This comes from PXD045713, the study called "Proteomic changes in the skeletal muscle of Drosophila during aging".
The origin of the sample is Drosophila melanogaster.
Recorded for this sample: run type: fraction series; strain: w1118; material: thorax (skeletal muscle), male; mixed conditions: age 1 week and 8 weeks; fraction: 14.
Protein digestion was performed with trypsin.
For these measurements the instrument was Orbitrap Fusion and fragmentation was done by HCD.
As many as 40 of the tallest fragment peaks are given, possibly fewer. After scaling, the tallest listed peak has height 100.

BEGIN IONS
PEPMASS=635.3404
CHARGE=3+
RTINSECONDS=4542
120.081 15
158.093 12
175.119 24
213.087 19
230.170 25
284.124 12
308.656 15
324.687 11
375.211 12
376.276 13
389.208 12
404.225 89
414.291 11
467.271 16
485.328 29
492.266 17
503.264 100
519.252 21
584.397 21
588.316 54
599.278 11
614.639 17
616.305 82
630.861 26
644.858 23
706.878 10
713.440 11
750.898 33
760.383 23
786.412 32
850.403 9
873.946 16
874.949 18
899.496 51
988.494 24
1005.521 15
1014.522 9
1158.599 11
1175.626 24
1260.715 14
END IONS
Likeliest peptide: (+229.16)-FDREIDIGIPDATGR [0.99]
Mods: a TMT 6/10/11-plex tag on the N-terminus | Theoretical neutral mass: 1903.0002 Da | Bond coverage: 11 of 14 | Stretches of unproven order: F1-D2, A12-G14
Peaks accounted for: imm F (120.081); y1-NH3 (158.093); y1 (175.119); internal-PD (213.087); cleaved tag (230.170); internal-PDA (284.124); y6^2+ (308.656); b3^2+ (324.687); b4^2+ (389.208); y4 (404.225); b2 (492.266); b6^2+ (503.264); y5 (519.252); b8^2+ (588.316); y6-NH3 (599.278); y6 (616.305); b9^2+ (644.858); y13^2+ (706.878); b11^2+ (750.898); b4-NH3 (760.383); y8 (786.412); y9 (899.496); b6-NH3 (988.494); b6 (1005.521); y10 (1014.522); b8-NH3 (1158.599); b8 (1175.626)